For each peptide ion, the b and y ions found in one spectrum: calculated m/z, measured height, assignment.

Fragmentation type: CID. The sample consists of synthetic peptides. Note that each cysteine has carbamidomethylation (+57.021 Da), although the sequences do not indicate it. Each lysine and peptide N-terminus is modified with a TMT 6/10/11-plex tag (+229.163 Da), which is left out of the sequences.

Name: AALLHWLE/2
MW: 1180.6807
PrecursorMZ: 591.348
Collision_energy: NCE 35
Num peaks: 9
301.2073 1 b1
368.2394 57 b5^2
372.2444 1 b2
461.2790 100 b6^2
485.3285 6 b3
517.8210 83 b7^2
584.2827 2 y4
598.4125 19 b4
735.4715 32 b5

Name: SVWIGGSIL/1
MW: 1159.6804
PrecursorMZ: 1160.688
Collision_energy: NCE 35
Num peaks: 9
416.2707 24 b2
559.3450 1 y6
602.3500 70 b3
715.4340 78 b4
745.4243 4 y7
772.4555 29 b5
829.4769 29 b6
916.5090 100 b7
1029.5930 78 b8

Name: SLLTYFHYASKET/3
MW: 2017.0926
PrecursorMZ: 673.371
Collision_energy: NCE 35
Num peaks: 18
430.2863 3 b2
464.2529 1 y6^2
532.7823 39 y7^2
543.3704 6 b3
546.3080 74 b7^2
606.3660 17 y3
627.8397 81 b8^2
644.4180 14 b4
663.3582 22 b9^2
693.3980 49 y4
706.8742 11 b10^2
764.4351 100 y5
807.4814 33 b5
851.4561 1 y12^2
927.4985 72 y6
954.5498 85 b6
1064.5574 8 y7
1091.6086 4 b7

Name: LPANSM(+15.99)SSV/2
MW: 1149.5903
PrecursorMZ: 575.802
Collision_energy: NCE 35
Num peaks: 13
205.1183 12 y2
292.1503 16 y3
343.2543 100 b1
439.1857 16 y4
440.3070 8 b2
511.3441 24 b3
526.2177 36 y5
625.3871 24 b4
640.2607 16 y6
712.4191 12 b5
808.3505 100 y8
859.4545 52 b6
946.4865 44 b7

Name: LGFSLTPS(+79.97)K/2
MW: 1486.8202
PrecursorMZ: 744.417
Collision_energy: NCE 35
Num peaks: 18
343.2543 13 b1
376.2757 50 y1
400.2757 6 b2
427.7329 1 y5^2
543.2741 36 y2
544.7831 6 y7^2
547.3442 16 b3
573.2939 3 y8^2
634.3762 18 b4
640.3268 36 y3
747.4603 9 b5
848.5079 100 b6
854.4586 3 y5
941.4906 7 y6
945.5607 3 b7
1088.5591 3 y7
1112.5591 4 b8
1145.5806 9 y8

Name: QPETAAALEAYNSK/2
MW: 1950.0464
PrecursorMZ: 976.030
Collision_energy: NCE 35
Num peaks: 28
358.2288 47 b1
376.2757 9 y1
455.2816 1 b2
463.3078 12 y2
577.3507 16 y3
584.3242 15 b3
684.3721 2 y11^2
685.3718 12 b4
740.4140 24 y4
756.4089 22 b5
797.4197 6 y13^2
811.4511 46 y5
827.4460 26 b6
898.4832 32 b7
940.4937 31 y6
1011.5672 18 b8
1053.5778 28 y7
1124.6149 32 y8
1140.6099 28 b9
1195.6520 27 y9
1211.6470 13 b10
1266.6891 17 y10
1367.7368 20 y11
1374.7102 8 b11
1488.7532 7 b12
1496.7794 2 y12
1575.7853 8 b13
1593.8322 100 y13

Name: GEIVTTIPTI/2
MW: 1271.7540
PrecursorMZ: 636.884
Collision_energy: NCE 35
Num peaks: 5
233.1496 2 y2
330.2024 59 y3
443.2864 1 y4
830.4821 2 b6
943.5662 100 b7

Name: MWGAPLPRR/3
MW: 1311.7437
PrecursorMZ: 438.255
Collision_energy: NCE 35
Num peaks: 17
175.1190 24 y1
214.6400 15 y3^2
271.1821 2 y4^2
319.7085 43 y5^2
331.2201 3 y2
355.2270 10 y6^2
361.2107 9 b1
383.7378 3 y7^2
428.2728 60 y3
476.7774 13 y8^2
541.3569 7 y4
547.2900 5 b2
569.8233 35 b8^2
604.3115 59 b3
638.4097 17 y5
675.3486 100 b4
885.4854 6 b6

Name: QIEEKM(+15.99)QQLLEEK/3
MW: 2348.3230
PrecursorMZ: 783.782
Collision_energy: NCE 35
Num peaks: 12
376.2757 33 y1
505.3183 67 y2
600.3555 33 b3
634.3609 67 y3
729.3980 33 b4
745.4079 67 b8^2
747.4450 100 y4
801.9499 33 b9^2
860.5291 33 y5
875.4947 33 y10^2
988.5876 67 y6
996.5580 33 y12^2

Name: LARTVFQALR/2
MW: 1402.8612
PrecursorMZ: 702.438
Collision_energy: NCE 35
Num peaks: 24
288.2030 4 y2
343.2543 24 b1
359.2401 5 y3
385.7579 2 b5^2
414.2914 15 b2
459.2921 7 b6^2
487.2987 6 y4
495.7958 3 y8^2
523.3214 69 b7^2
531.3143 6 y9^2
558.8400 59 b8^2
570.3925 18 b3
615.3820 72 b9^2
634.3671 11 y5
671.4402 21 b4
733.4355 18 y6
770.5086 8 b5
834.4832 47 y7
917.5770 13 b6
990.5844 3 y8
1045.6356 31 b7
1061.6215 5 y9
1116.6727 30 b8
1229.7567 100 b9

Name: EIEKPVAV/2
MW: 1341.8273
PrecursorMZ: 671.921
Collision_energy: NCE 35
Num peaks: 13
359.2128 18 b1
385.2445 3 y4
472.2969 12 b2
479.8023 55 b4^2
492.8182 4 y7^2
528.3287 12 b5^2
577.8629 81 b6^2
601.3395 29 b3
613.3815 100 b7^2
742.5024 26 y5
871.5450 15 y6
958.5974 12 b4
984.6291 22 y7

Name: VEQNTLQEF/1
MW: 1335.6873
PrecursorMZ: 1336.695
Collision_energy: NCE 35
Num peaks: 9
458.2812 10 b2
586.3398 12 b3
700.3827 21 b4
801.4304 33 b5
879.4207 1 y7
914.5145 45 b6
1008.4633 3 y8
1042.5730 76 b7
1171.6156 100 b8

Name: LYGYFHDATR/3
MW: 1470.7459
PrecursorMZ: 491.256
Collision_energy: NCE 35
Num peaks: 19
175.1190 5 y1
231.6190 1 y4^2
276.1666 2 y2
300.1484 65 y5^2
343.2543 3 b1
347.2037 38 y3
373.6826 22 y6^2
455.2143 6 y7^2
462.2307 100 y4
483.7250 5 y8^2
505.7685 11 b6^2
506.3176 10 b2
563.3391 66 b3
565.2567 5 y9^2
599.2896 82 y5
649.3243 11 b9^2
726.4024 67 b4
746.3580 12 y6
873.4708 54 b5

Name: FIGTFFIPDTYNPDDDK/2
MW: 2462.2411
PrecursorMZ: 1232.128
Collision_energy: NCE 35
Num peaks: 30
376.2757 12 y1
377.2386 5 b1
490.3227 8 b2
491.3027 16 y2
547.3442 6 b3
606.3297 14 y3
648.3918 9 b4
704.8251 1 y10^2
721.3566 2 y4
795.4603 20 b5
818.4093 21 y5
932.4523 8 y6
942.5287 65 b6
1055.6127 92 b7
1095.5156 4 y7
1152.6655 1 b8
1196.5632 33 y8
1267.6924 18 b9
1311.5902 3 y9
1368.7401 2 b10
1408.6429 100 y10
1521.7271 11 y11
1531.8035 3 b11
1645.8463 8 b12
1668.7954 11 y12
1815.8639 4 y13
1857.9260 4 b14
1916.9115 1 y14
1972.9530 6 b15
1973.9330 7 y15